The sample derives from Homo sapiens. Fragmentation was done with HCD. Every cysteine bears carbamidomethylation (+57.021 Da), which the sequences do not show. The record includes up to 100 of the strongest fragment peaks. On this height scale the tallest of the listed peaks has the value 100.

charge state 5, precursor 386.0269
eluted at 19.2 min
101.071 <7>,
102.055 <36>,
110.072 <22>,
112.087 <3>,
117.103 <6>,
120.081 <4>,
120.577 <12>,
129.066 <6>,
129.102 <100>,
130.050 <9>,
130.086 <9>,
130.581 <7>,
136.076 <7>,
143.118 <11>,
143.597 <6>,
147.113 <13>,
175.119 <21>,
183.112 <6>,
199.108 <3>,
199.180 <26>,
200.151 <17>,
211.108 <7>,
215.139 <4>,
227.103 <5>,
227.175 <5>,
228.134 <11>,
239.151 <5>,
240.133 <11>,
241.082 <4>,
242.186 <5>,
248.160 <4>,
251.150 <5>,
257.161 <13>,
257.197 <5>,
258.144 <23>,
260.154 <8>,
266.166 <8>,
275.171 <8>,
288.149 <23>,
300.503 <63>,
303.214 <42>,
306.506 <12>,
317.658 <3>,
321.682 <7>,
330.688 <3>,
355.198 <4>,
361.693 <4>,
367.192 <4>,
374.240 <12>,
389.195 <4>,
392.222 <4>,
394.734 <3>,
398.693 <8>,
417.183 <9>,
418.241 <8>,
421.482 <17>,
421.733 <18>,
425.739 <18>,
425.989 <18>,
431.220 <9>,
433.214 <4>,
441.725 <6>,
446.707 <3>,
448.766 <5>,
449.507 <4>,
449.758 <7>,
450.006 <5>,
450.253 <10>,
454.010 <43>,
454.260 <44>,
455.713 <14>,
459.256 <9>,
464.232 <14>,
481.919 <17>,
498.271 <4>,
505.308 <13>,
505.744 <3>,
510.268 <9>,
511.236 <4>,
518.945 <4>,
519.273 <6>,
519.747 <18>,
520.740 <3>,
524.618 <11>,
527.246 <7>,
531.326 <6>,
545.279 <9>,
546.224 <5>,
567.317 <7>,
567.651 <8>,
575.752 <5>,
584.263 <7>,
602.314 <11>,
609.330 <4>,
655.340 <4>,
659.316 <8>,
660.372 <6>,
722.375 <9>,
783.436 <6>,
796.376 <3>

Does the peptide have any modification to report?
No, nothing to report.

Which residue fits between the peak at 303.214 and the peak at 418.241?
The interval measures 115.027 and matches aspartate (D), residue mass 115.027.

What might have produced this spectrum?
{"LLKKPEKGDEKELDKR": "99%"}

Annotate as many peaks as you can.
102.055 (E immonium), 112.087 (R-NH3 immonium), 143.597 (y2-NH3²⁺), 175.119 (y1), 199.180 (a2), 227.175 (b2), 242.186 (b4²⁺), 257.161 (y4-H2O²⁺), 266.166 (y4²⁺), 303.214 (y2), 306.506 (y7³⁺), 321.682 (y5-H2O²⁺), 330.688 (y5²⁺), 355.198 (int. KPE), 394.734 (y6²⁺), 418.241 (y3), 450.253 (y7-H2O²⁺), 459.256 (y7²⁺), 481.919 (y12³⁺), 505.308 (b9²⁺), 524.618 (y13³⁺), 527.246 (int. PEKGD), 531.326 (y4), 545.279 (y9²⁺), 567.317 (y14³⁺), 567.651 (y14³⁺ iso1), 609.330 (y10²⁺), 660.372 (y5), 722.375 (y12²⁺)